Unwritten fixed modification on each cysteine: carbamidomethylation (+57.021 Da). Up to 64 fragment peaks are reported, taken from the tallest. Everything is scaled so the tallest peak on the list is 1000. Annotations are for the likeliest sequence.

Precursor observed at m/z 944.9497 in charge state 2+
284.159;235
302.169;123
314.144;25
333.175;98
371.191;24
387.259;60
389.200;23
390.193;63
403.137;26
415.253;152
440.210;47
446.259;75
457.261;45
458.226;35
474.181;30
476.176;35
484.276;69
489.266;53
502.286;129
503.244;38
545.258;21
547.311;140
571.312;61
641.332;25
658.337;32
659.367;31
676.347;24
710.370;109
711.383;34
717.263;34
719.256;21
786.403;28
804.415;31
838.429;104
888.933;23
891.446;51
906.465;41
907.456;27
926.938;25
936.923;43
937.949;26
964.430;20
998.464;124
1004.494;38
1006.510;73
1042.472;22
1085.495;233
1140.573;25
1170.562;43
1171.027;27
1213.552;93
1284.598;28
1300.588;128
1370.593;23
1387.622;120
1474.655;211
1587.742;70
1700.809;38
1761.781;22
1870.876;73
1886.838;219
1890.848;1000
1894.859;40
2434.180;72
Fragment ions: y3+ +DAK at 333.175, y4+ +L at 446.259, y5+ +T at 547.311, y6+ +Y at 710.370, y7+ +Q at 838.429, y8+ +C at 998.464, y9+ +S at 1085.495, y10+ +Q at 1213.552, y11+ +S at 1300.588, y12+ +S at 1387.622, y13+ +S at 1474.655, y14+ +I at 1587.742, y15+ +L at 1700.809, b3+ +STL at 302.169, b4+ +I at 415.253, b5+ +S at 502.286, b7+ +SS at 676.347, b8+ +Q at 804.415, b9+ +S at 891.446, y12-NH3+ at 1370.593, b3-H2O+ at 284.159, b5-H2O+ at 484.276, b6-H2O+ at 571.312, b7-H2O+ at 658.337, b8-H2O+ at 786.403, a4+ at 387.259
Suggested sequence: STLISSSQSCQYTLDAK
Confidence: near certain
Could also be: none found
Theoretical neutral mass: 1887.8884 Da
Intensity explained: 51%
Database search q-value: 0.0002
Protein match: Apolipoprotein B-100 (APOB, P04114)
Location: 236-252
Protein's organism: Homo sapiens
Precursor neutral mass: 1887.885 Da
Termini: one end was not made by the enzyme

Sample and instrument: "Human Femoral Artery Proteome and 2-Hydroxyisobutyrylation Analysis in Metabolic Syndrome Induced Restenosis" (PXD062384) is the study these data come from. Source organism: Homo sapiens. Protease for the digest: trypsin. Acquisition instrument: timsTOF Pro. These are deconvoluted peaks, so an ion of higher charge, the precursor included, can appear at its 1+ m/z.